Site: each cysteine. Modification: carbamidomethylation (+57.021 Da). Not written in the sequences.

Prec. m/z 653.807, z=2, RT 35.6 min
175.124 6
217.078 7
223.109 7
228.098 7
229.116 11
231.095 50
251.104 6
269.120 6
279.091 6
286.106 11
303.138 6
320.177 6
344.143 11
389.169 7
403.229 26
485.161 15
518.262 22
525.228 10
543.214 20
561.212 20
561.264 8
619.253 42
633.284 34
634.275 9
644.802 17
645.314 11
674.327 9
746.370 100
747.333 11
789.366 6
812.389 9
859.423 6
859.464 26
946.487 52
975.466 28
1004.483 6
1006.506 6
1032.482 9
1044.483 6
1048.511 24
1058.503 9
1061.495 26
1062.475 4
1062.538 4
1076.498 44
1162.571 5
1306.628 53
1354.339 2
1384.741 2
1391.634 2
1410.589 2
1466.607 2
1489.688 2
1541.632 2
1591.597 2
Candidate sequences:
1) GSTDSLLDDVER: 0.99
Mods: none; Share of listed intensity explained: 40%; Backbone bonds with an ion: 8 of 11; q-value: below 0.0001; Measured neutral mass: 1305.599 Da
Peak identities:
m/z 228.098: b3-H2O
m/z 403.229: y3
m/z 518.262: y4
m/z 633.284: y5
m/z 644.802: precursor-H2O^2
m/z 674.327: b7
m/z 746.370: y6
m/z 789.366: b8
m/z 859.464: y7
m/z 946.487: y8
m/z 1044.483: y9-NH3
m/z 1061.495: y9
m/z 1162.571: y10

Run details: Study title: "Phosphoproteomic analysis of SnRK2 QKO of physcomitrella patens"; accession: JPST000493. The sample: organism: Physcomitrella patens. The protease here was trypsin. Measurements were performed with TripleTOF 5600 as the instrument.